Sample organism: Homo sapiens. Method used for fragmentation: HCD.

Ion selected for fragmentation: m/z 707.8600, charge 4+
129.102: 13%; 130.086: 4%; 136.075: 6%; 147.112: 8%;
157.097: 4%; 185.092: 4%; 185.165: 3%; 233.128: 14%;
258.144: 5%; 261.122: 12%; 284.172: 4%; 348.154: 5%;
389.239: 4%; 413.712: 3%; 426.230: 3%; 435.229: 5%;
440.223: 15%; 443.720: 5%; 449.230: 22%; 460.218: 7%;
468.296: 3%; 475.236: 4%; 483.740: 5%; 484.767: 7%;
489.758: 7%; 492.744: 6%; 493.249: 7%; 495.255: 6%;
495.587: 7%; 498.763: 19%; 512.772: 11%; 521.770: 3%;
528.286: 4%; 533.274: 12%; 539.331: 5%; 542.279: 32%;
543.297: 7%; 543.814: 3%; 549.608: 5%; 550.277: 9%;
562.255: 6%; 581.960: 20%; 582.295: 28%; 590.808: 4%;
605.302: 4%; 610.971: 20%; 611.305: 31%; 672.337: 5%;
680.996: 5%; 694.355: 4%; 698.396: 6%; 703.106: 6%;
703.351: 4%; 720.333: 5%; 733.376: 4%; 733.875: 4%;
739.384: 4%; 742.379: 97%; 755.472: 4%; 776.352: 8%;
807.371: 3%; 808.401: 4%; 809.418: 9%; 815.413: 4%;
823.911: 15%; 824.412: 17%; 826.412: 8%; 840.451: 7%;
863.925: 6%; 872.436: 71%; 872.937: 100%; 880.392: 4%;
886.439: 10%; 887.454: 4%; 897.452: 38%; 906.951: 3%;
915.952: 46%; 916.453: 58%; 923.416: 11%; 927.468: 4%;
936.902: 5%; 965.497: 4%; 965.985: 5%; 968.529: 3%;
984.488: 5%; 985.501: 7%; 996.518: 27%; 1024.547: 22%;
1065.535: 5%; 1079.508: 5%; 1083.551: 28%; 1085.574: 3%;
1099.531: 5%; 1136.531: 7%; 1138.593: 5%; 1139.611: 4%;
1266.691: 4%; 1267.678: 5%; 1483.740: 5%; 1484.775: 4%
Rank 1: [Acetyl]-KSSKGGPGSAVSPYPTFNPSSDVAALHK
Match confidence: 0.50
Could also be: K[Acetyl]SSKGGPGSAVSPYPTFNPSSDVAALHK [0.40]
From protein: Annexin A1 (ANXA1, P04083)
Peak annotations (best match): y16^2 isotope at 872.937, y14^2 at 742.379, y16^2 at 872.436, y17^2 isotope at 916.453, y17^2 at 915.952, y17^3 isotope at 611.305, y16^3 isotope at 582.295, y10 at 1024.547, b14^3 at 449.230, y16^3 at 581.960, y17^3 at 610.971, y15^2 isotope at 824.412, y15^2 at 823.911, y1-18 at 129.102, y10^2 at 512.772, y1 at 147.112, y14^3 isotope at 495.587, y8 at 840.451, b23-18^2 at 1136.531, internal PTFN at 460.218, y14^3 at 495.255, imm. Y at 136.075, y16-17^2 at 863.925, internal PYPTFN at 720.333, y15^3 at 549.608, b2 at 258.144, y5 at 539.331, y11 at 1138.593, internal SPY at 348.154, y14 at 1483.740, p-18^4 at 703.351, y14-17^2 at 733.875, y14-18^2 at 733.376, y2 at 284.172, y18^2 at 965.497, y1-17 at 130.086, y4 at 468.296, y17-18^2 at 906.951